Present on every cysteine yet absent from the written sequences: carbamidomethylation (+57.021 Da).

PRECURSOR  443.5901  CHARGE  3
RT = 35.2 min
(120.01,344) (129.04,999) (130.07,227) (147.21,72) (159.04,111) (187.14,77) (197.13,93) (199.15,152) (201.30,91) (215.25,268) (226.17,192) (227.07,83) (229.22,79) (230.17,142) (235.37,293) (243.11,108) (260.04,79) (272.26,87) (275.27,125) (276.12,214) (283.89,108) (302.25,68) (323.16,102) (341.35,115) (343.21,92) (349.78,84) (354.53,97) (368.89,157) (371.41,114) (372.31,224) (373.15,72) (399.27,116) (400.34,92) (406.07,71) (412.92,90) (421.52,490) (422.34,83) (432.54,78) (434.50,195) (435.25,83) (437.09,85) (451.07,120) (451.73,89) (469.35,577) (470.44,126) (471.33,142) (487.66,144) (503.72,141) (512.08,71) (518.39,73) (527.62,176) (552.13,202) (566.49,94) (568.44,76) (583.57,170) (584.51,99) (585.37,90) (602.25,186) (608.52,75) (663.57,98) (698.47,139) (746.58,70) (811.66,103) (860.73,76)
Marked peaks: y4 at 469.35, F immonium at 120.01, y4++ at 235.37, y3 at 372.31, b2 at 276.12, y6 at 698.47, y4 isotope at 470.44, y2 at 275.27, y7 at 811.66, y6++ at 349.78, b4 at 518.39, y1 at 147.21, y3 isotope at 373.15, b6 at 746.58
Proposed peptide: FKLELDNPPKK
Probability: 99%
Modifications: none
Molecular formula: C62H101N15O17
Theoretical neutral mass: 1327.7500 Da
Mass error: -1.1 ppm
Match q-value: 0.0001
Protein's organism: Methylorubrum extorquens
Precursor neutral mass: 1327.748 Da
Order not fixed by the main ion series: F1-K2, L3-E4

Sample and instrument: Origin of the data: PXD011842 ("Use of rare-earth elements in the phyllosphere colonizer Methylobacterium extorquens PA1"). Sample: Methylorubrum extorquens PA1. Conditions of this sample: strain: PA1; material: bacterial cells. Digestion protease: trypsin. Tandem mass spectra were obtained on Orbitrap Fusion by means of HCD fragmentation. Expect fragment mass errors of up to 0.5 m/z.